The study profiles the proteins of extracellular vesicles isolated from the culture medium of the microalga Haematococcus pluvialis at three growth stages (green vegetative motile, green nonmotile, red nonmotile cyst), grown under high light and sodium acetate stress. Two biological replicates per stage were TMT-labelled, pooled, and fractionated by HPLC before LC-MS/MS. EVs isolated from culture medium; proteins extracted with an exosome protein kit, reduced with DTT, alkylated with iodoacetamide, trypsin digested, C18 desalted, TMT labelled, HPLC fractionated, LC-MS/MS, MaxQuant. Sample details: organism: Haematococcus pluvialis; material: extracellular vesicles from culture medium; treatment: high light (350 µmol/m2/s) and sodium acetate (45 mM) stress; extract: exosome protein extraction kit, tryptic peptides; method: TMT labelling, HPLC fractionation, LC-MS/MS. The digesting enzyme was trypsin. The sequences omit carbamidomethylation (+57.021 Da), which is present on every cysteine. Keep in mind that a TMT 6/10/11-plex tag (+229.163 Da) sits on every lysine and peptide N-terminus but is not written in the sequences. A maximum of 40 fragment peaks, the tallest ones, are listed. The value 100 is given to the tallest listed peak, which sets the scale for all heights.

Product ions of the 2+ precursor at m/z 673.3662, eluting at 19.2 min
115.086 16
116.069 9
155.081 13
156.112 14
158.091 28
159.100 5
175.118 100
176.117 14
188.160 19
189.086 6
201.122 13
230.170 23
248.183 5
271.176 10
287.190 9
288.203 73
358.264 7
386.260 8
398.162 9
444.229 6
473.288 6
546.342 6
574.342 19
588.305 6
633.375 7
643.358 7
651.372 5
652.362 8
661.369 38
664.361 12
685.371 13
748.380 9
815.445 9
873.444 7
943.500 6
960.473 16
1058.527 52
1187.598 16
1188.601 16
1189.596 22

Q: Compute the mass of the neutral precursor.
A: Taking the proton mass 1.00728 off the m/z and then multiplying by 2 gives 1344.718 Da.

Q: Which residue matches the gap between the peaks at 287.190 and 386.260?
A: Here the gap is 99.070, a match for valine (V) with its residue mass of 99.068.

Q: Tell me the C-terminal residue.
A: Arginine [R].

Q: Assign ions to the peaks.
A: 155.081 int(PG) | 158.091 y1-NH3 | 175.118 y1 | 189.086 int(ST) | 230.170 whole tag | 271.176 y2-NH3 | 287.190 b1 | 288.203 y2 | 358.264 a2 | 386.260 b2 | 473.288 b3 | 546.342 a4 | 574.342 b4 | 588.305 y6 | 633.375 a5 | 643.358 b5-H2O | 661.369 b5 | 664.361 precursor-H2O²⁺ | 685.371 y7 | 815.445 b7 | 873.444 y9 | 943.500 b9 | 960.473 y10 | 1058.527 b10

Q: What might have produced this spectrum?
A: GVSTSPGAGDIR
Conf.: 0.99

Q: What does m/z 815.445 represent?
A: The ion b7 accounts for m/z 815.445: the first 7 residues (GVSTSPG), charge 1+.

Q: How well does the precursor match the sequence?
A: Error -1.6 ppm vs. calculated m/z 673.3673.

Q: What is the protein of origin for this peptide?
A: Uncharacterized protein (HaLaN_16409, A0A699ZTZ5, Haematococcus lacustris), residues 466 to 477.

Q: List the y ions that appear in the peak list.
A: y1, y2, y6, y7, y9 and y10.